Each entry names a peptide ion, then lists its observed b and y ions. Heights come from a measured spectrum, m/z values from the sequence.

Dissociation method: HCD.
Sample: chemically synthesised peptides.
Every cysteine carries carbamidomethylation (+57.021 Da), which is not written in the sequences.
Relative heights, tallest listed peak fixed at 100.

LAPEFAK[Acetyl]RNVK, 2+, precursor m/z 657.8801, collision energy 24
[565.819, 100] = y9++
[601.338, 9] = y10++
[1130.632, 5] = y9
[147.113, 3] = y1
[185.128, 3] = b2
[904.536, 3] = y7
[1168.647, 3] = b10
[452.772, 2] = y7++
[584.827, 2] = b10++
[757.468, 2] = y6
[246.181, 1] = y2
[516.325, 1] = y4
[535.293, 1] = b9++
[629.329, 1] = b6
[686.431, 1] = y5
[1033.579, 1] = y8

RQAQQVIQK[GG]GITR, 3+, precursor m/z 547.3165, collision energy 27
[816.469, 100] = y6
[711.390, 90] = b6
[612.321, 77] = b5
[446.272, 63] = y4
[929.553, 61] = y7
[688.410, 51] = y5
[306.664, 44] = b5++
[356.204, 44] = b3
[824.474, 39] = b7
[465.280, 29] = y7++
[484.263, 24] = b4
[952.532, 16] = b8
[408.738, 15] = y6++
[597.839, 14] = b9++
[242.635, 11] = b4++
[276.167, 11] = y2
[1028.621, 9] = y8
[344.709, 8] = y5++
[412.741, 8] = b7++
[175.119, 7] = y1
[389.251, 6] = y3
[514.814, 4] = y8++
[733.415, 4] = b12++
[476.770, 3] = b8++
[285.167, 2] = b2
[626.349, 2] = b10++
[1156.680, 2] = y9

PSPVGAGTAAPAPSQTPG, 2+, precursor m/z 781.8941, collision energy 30
[173.092, 100] = y2
[977.505, 37] = b12
[809.415, 24] = b10
[274.140, 17] = y3
[586.283, 12] = y6
[1390.696, 11] = b16
[738.378, 8] = b9
[754.373, 8] = y8
[509.272, 5] = b6
[381.213, 4] = b4
[906.468, 4] = b11
[1161.590, 4] = b14
[1289.648, 4] = b15
[185.092, 3] = b2

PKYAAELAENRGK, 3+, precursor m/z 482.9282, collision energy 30
[611.315, 100] = y11++
[674.358, 100] = y6
[675.362, 97] = y12++
[603.321, 75] = y5
[660.335, 48] = b6
[226.155, 39] = b2
[474.278, 35] = y4
[394.225, 33] = y7++
[147.113, 32] = y1
[494.265, 32] = y9++
[787.442, 29] = y7
[529.783, 27] = y10++
[337.683, 22] = y6++
[987.522, 15] = y9
[387.213, 13] = b7++
[389.218, 12] = b3
[916.485, 12] = y8
[531.293, 11] = b5
[773.419, 9] = b7
[330.671, 8] = b6++
[204.134, 7] = y2
[460.255, 7] = b4
[237.643, 5] = y4++
[458.746, 5] = y8++
[1058.559, 5] = y10

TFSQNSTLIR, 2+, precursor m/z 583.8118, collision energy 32
[918.500, 100] = y8
[703.410, 36] = y6
[249.123, 22] = b2
[831.468, 19] = y7
[589.367, 15] = y5
[175.119, 9] = y1
[502.335, 7] = y4
[288.203, 5] = y2
[401.287, 5] = y3
[336.155, 4] = b3
[1065.569, 2] = y9

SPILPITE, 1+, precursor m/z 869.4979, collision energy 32
[298.176, 100] = b3
[459.245, 92] = y4
[411.260, 43] = b4
[249.108, 41] = y2
[185.092, 14] = b2
[572.329, 14] = y5
[508.313, 10] = b5
[621.397, 6] = b6
[362.192, 4] = y3

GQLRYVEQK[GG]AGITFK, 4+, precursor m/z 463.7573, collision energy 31
[565.334, 100] = y5
[636.372, 80] = y6
[395.229, 52] = y3
[186.087, 36] = b2
[147.113, 33] = y1
[294.181, 31] = y2
[556.314, 17] = y13+++
[618.336, 15] = b5
[455.272, 13] = b4
[508.313, 13] = y4
[717.404, 12] = b6
[878.509, 12] = y7
[846.447, 9] = b7
[439.758, 8] = y7++
[568.309, 8] = y9++
[974.505, 7] = b8
[644.344, 6] = b10++
[569.306, 5] = b14+++
[228.140, 4] = b4++
[359.206, 4] = b6++
[777.425, 4] = y12++
[254.660, 3] = y4++
[299.171, 3] = b3
[423.727, 3] = b7++
[503.788, 3] = y8++
[198.118, 2] = y3++
[729.397, 2] = b12++

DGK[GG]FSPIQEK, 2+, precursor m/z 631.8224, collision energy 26
[848.451, 100] = y7
[701.383, 74] = y6
[415.194, 66] = b3
[614.351, 42] = y5
[545.798, 30] = y8++
[574.309, 29] = y9++
[562.262, 27] = b4
[649.294, 16] = b5
[276.155, 12] = y2
[404.214, 12] = y3
[147.113, 11] = y1
[859.431, 10] = b7
[987.489, 9] = b8
[1116.532, 6] = b9
[517.298, 5] = y4

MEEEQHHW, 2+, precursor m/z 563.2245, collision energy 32
[865.359, 100] = y6
[342.156, 87] = y2
[261.090, 84] = b2
[994.401, 65] = y7
[479.215, 39] = y3
[736.316, 35] = y5
[497.704, 23] = y7++
[390.133, 18] = b3
[607.274, 18] = y4
[205.097, 17] = y1
[433.183, 13] = y6++
[784.293, 10] = b6
[921.352, 10] = b7
[461.180, 8] = b7++
[519.176, 7] = b4
[647.234, 3] = b5

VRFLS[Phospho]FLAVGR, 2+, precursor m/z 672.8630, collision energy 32
[662.398, 100] = y6
[175.119, 63] = y1
[402.246, 53] = y4
[232.140, 50] = y2
[256.177, 49] = b2
[516.329, 39] = b4
[331.209, 31] = y3
[515.330, 27] = y5
[403.245, 24] = b3
[829.397, 18] = y7
[1014.517, 15] = b8
[943.480, 13] = b7
[1113.586, 13] = b9
[1089.549, 10] = y9
[830.396, 7] = b6

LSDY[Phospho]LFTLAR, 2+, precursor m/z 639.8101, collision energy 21
[583.268, 100] = y9++
[607.356, 79] = y5
[460.288, 76] = y4
[1078.497, 70] = y8
[539.752, 58] = y8++
[201.123, 38] = b2
[246.156, 38] = y2
[559.180, 35] = b4
[359.240, 34] = y3
[720.440, 34] = y6
[672.264, 32] = b5
[1165.529, 29] = y9
[819.332, 25] = b6
[963.470, 23] = y7
[175.119, 20] = y1
[920.380, 13] = b7
[316.150, 12] = b3
[1033.464, 10] = b8
[1104.501, 10] = b9

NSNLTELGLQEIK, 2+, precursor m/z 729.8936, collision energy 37
[202.082, 100] = b2
[687.404, 43] = y6
[316.125, 41] = b3
[800.488, 30] = y7
[1030.578, 30] = y9
[260.197, 23] = y2
[147.113, 20] = y1
[517.298, 19] = y4
[929.530, 17] = y8
[429.209, 14] = b4
[389.239, 13] = y3
[630.382, 10] = y5
[1143.662, 8] = y10
[1257.705, 3] = y11
[530.257, 2] = b5